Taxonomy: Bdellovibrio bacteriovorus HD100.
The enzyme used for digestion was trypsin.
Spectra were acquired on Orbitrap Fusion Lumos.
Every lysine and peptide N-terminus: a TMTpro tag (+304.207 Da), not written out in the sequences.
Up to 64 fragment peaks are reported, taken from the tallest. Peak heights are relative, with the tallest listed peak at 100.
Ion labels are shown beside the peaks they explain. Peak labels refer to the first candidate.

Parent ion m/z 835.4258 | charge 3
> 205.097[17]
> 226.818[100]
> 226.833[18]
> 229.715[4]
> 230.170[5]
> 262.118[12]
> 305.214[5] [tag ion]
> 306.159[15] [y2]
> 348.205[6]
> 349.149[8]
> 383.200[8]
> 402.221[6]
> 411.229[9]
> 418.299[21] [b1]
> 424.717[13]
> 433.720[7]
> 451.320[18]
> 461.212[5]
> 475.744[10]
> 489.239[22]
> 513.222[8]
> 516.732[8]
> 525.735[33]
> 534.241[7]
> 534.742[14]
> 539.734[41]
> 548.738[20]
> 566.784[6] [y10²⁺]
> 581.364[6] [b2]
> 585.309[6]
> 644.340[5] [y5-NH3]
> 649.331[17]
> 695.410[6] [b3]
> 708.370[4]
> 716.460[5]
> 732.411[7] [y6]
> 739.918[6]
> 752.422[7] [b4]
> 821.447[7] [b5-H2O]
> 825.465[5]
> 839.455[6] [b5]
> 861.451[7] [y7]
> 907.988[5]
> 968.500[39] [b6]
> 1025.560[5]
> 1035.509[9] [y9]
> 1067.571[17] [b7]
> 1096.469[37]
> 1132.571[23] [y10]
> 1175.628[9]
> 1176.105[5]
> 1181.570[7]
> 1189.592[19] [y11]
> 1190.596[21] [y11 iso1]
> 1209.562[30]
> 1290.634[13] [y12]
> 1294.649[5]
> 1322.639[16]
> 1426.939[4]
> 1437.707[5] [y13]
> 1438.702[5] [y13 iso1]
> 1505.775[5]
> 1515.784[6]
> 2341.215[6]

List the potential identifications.
1. LYNGSEVFTGPSSEALLEMR, secure

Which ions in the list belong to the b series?
b1, b2, b3, b4, b5, b6 and b7.